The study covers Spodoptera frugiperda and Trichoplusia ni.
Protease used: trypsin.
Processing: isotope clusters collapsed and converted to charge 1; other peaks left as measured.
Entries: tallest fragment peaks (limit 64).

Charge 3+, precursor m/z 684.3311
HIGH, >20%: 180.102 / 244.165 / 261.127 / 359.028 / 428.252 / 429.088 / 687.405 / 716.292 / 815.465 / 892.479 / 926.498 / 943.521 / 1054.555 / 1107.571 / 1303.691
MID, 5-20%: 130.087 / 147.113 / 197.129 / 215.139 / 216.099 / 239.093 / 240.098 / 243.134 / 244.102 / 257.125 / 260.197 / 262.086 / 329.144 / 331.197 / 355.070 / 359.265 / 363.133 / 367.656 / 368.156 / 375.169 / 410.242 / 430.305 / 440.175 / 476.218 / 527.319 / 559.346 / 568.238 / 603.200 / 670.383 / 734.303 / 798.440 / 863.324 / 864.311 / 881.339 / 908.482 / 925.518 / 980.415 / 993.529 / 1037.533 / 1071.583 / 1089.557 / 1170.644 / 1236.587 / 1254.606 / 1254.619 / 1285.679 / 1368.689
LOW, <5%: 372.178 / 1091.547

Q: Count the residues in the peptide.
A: A total of 17 residues.

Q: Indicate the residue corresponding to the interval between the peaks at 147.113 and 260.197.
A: That is a gap of 113.084, so it matches leucine or isoleucine (L/I) (residue mass 113.084).

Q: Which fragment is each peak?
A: 147.113 [y1] | 260.197 [y2] | 359.265 [y3] | 430.305 [y4] | 559.346 [y5] | 687.405 [y6] | 815.465 [y7] | 943.521 [y8] | 1071.583 [y9] | 1170.644 [y10] | 243.134 [b2] | 372.178 [b3] | 734.303 [b6] | 881.339 [b7] | 980.415 [b8] | 130.087 [y1-NH3] | 670.383 [y6-NH3] | 798.440 [y7-NH3] | 925.518 [y8-H2O] | 926.498 [y8-NH3] | 1054.555 [y9-NH3] | 716.292 [b6-H2O] | 863.324 [b7-H2O] | 864.311 [b7-NH3] | 215.139 [a2] | 329.144 [int QEA] | 363.133 [int M[Oxidation]NT] | 375.169 [int M[Oxidation]VQ] | 476.218 [int TM[Oxidation]VQ]

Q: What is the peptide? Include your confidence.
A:
#1 IEEM[Oxidation]NTM[Oxidation]VQQQQEAVIK (99%)